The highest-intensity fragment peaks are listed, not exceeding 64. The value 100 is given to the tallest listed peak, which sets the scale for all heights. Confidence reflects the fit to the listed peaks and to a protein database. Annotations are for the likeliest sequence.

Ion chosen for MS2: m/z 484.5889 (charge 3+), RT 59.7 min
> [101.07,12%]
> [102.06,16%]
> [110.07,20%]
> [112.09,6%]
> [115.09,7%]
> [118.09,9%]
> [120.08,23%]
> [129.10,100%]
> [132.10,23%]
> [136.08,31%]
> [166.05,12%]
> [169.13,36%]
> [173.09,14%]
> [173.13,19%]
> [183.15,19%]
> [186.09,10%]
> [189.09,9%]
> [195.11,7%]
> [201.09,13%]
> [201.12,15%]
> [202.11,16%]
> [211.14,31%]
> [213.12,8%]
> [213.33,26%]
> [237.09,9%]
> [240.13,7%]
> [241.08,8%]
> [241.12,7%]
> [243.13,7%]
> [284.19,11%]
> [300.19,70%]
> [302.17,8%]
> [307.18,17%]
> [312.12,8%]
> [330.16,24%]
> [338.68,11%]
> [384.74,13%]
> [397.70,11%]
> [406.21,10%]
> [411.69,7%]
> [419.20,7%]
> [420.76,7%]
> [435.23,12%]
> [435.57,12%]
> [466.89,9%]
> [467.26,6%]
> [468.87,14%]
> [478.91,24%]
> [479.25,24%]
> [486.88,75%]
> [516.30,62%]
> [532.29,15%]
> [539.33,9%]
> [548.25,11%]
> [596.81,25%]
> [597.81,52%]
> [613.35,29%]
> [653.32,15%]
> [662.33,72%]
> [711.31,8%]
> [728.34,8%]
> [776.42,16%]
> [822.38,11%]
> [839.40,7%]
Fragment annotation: y4 516.30, y5 +P 613.35, y5++ 307.18, y6 +Y 776.42, y9++ +FRD 597.81, y10++ +E 662.33, b5++ 338.68, b6 +Y 839.40, y10-H2O++ 653.32, b2-H2O 240.13, b2-NH3 241.12, b5-NH3++ 330.16, b6-NH3 822.38, b6-NH3++ 411.69, precursor-NH3+++ 478.91, internal FRD 419.20, internal EFRD 548.25, imm(E) 102.06, imm(R-NH3) 112.09, imm(F) 120.08, imm(Y) 136.08, precursor-NH3+++ 13C 479.25
Assignment: KEFRDYPPLRM (very high)
PTMs: none
Formula: C66H102N18O17S
Error: +4.0 ppm
Intensity explained: 39%
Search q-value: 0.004
Precursor neutral mass: 1450.745 Da

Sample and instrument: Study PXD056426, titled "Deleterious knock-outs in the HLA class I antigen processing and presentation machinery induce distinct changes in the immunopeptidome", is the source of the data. This one is from Homo sapiens. Conditions of this sample: strain: HAP1; material: cultured cells; extract: HLA class I immunopeptides (W6/32 immunoprecipitation). The workflow contained no protease digestion step. Note that the data were acquired on Q Exactive HF with HCD fragmentation.